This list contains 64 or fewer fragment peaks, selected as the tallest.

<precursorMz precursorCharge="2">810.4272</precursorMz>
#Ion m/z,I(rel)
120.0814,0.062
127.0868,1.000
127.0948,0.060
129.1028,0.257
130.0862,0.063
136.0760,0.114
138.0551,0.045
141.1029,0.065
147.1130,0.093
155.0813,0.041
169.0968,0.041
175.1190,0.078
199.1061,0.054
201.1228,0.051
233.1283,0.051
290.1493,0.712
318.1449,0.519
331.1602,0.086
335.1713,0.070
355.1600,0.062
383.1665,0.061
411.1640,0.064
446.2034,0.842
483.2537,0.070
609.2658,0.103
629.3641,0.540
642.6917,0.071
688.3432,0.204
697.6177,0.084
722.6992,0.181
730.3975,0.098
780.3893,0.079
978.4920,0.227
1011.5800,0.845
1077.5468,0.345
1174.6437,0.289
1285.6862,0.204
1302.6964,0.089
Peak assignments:
147.1130 y1
629.3641 y5
1011.5800 y9
1174.6437 y10
1302.6964 y11
155.0813 b1
318.1449 b2
446.2034 b3
609.2658 b4
129.1028 y1-H2O
130.0862 y1-NH3
1285.6862 y11-NH3
127.0868 a1
290.1493 a2
141.1029 int. PA-CO
169.0968 int. PA
199.1061 int. TP
355.1600 int. PEQ
483.2537 int. PEQK
136.0760 immonium Y
Assignment: [Carbamidomethyl]-PYQYPALTPEQKK (80%) or anything else (20%)
Observed mass: 1618.840 Da

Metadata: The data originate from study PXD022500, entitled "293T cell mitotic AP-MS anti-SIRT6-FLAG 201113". This one is from Homo sapiens. Experimental condition: strain: HEK293T; material: cells; treatment: paclitaxel (mitotic arrest); time: mitosis; medium: DMEM with 10% fetal bovine serum; extract: anti-FLAG immunoprecipitation, in-gel digest. Digestion was done with trypsin. Acquired on Q Exactive HF with HCD.